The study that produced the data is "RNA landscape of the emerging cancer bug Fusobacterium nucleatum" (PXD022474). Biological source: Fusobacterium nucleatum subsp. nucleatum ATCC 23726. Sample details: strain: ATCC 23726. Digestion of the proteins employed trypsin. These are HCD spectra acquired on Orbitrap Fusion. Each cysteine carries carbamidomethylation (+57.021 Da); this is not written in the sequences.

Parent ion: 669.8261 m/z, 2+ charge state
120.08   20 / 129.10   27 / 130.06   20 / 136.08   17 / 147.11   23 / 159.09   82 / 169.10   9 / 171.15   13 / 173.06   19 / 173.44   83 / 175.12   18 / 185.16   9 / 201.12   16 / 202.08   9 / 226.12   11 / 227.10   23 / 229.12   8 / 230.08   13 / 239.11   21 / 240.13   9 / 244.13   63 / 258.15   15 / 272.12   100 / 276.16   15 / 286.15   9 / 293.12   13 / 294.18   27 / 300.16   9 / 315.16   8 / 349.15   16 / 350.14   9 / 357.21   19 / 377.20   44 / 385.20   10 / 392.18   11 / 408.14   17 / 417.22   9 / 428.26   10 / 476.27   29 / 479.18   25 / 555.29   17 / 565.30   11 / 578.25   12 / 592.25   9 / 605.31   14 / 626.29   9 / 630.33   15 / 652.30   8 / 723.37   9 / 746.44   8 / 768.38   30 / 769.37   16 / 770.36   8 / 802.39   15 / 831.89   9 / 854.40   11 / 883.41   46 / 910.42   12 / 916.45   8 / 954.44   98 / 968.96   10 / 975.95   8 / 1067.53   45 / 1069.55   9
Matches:
- N[+0.9840]GVIADYEVTEK | 0.98
Mods: deamidation on N1; Error: +1.9 ppm; Bond coverage: 10 of 11; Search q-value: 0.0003; Protein match: Cell shape-determining protein MreB (ppx, D5RDX3); Residues the ladder does not order: N1-G2
Annotated peaks: y1+ 147.11 | y2+ 276.16 | y3+ 377.20 | y4+ 476.27 | y5+ 605.31 | y6+ 768.38 | y7+ 883.41 | y8+ 954.44 | y9+ 1067.53 | b2+ 173.06 | b3+ 272.12 | b4+ 385.20 | y1-H2O+ 129.10 | a3+ 244.13 | a4+ 357.21 | int VT 201.12 | int EV 229.12 | int YE 293.12 | int ADY 350.14 | int YEV 392.18 | int ADYE 479.18 | imm Y 136.08